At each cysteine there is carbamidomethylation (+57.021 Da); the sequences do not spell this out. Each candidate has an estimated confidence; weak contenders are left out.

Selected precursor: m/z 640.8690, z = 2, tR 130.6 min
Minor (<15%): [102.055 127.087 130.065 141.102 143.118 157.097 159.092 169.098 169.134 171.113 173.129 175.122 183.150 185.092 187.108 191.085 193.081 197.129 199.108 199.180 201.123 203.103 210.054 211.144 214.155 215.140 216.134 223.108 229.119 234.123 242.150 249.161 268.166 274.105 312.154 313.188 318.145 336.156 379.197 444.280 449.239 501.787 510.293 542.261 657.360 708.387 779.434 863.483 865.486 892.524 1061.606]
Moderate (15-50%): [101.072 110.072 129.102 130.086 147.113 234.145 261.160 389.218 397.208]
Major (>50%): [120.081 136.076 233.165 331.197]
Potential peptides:
#1 FIQIATYLPSK (0.99)
Calculated mass: 1279.7176 Da; Bond coverage: 8 of 10; Observed mass: 1279.723 Da; Stretches of unproven order: F1-I2, T6-Y7
Marked peaks: 147.113 y1 | 234.145 y2 | 331.197 y3 | 444.280 y4 | 708.387 y6 | 779.434 y7 | 892.524 y8 | 261.160 b2 | 389.218 b3 | 129.102 y1-H2O | 130.086 y1-NH3 | 216.134 y2-H2O | 313.188 y3-H2O | 501.787 y9-H2O²⁺ | 657.360 b6-NH3 | 233.165 a2 | 157.097 internal PS-CO | 183.150 internal LP-CO | 185.092 internal PS | 211.144 internal LP | 214.155 internal IQ-CO | 242.150 internal IQ | 318.145 internal ATY-H2O | 336.156 internal ATY | 449.239 internal IATY | 101.072 Q immonium | 120.081 F immonium | 136.076 Y immonium

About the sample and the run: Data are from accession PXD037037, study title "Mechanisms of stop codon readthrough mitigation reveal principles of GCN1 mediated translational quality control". Species listed for the study: Caenorhabditis elegans and Homo sapiens. The enzyme used for digestion was trypsin. MS instrument: Q Exactive HF | fragmentation: HCD.